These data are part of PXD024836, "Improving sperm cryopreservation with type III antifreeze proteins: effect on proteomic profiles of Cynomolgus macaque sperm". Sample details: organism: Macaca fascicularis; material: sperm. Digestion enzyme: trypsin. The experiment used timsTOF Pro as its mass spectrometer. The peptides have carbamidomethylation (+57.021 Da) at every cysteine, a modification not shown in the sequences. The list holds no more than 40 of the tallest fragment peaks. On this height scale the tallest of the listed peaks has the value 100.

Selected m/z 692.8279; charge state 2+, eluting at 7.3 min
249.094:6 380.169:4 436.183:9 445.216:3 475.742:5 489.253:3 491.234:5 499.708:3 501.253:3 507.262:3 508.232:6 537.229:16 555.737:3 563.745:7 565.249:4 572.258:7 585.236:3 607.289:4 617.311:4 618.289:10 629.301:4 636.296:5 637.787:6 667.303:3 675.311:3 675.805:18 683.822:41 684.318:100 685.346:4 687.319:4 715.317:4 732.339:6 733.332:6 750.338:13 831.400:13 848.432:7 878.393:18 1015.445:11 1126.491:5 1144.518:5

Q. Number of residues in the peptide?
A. The peptide has 11 residues.

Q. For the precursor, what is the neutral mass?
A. Multiplying (m/z − 1.00728) by 2 gives a neutral mass of 1383.641 Da.

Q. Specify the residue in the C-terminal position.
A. That is lysine (K).

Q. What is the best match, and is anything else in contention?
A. QLQHQNVTCEK
Match confidence: 99%

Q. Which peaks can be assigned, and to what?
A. 436.18 is y3 | 537.23 is y4 | 636.30 is y5 | 750.34 is y6 | 878.39 is y7 | 1015.45 is y8 | 508.23 is y8 2+ | 572.26 is y9 2+ | 507.26 is b4 | 848.43 is b7 | 1126.49 is y9-NH3 | 563.75 is y9-NH3 2+ | 489.25 is b4-H2O | 617.31 is b5-H2O | 618.29 is b5-NH3 | 732.34 is b6-NH3 | 831.40 is b7-NH3 | 683.82 is p-H2O 2+ | 684.32 is p-NH3 2+